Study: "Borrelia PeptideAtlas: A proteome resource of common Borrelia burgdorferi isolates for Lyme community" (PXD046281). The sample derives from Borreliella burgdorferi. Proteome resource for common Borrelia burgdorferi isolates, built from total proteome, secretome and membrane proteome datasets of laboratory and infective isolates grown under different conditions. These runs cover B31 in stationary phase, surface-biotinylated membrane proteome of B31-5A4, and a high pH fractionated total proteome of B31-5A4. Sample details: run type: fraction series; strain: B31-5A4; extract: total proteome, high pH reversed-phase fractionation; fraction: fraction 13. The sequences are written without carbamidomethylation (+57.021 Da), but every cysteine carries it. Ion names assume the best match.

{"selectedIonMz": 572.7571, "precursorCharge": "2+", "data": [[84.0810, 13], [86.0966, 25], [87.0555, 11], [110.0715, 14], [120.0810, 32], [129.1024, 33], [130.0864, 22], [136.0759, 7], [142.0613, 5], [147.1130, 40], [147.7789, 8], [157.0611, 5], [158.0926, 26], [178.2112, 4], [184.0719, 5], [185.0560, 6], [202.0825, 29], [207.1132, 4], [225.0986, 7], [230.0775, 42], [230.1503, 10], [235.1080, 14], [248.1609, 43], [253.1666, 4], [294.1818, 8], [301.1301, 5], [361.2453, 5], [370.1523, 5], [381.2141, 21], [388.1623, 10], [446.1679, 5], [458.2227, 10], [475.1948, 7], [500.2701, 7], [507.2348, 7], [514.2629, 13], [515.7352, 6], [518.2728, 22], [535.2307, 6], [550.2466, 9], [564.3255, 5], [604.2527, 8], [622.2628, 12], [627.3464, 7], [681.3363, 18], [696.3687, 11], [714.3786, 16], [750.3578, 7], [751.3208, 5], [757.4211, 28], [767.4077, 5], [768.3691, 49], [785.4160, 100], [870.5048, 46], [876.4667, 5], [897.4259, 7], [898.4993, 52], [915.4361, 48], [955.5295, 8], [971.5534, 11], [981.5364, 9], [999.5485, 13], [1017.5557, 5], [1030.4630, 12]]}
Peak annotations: 84.08: K-NH3 immonium | 86.10: L/I immonium | 87.06: a1 | 120.08: F immonium | 129.10: y1-H2O | 130.09: y1-NH3 | 147.11: y1 | 202.08: a2 | 230.08: b2 | 446.17: b4-H3PO4 | 458.22: y7^2 | 515.74: y8^2 | 750.36: y6-H2O | 768.37: y6 | 897.43: y7-H2O | 915.44: y7 | 1030.46: y8
Suggested sequence: NN[+0.9840]FS[+79.9663]INLNK
Confidence: 0.70
Also possible: N[+0.9840]NFS[+79.9663]INLNK, probability 0.25
The peaks do not settle the modification site.
Measured neutral mass: 1143.500 Da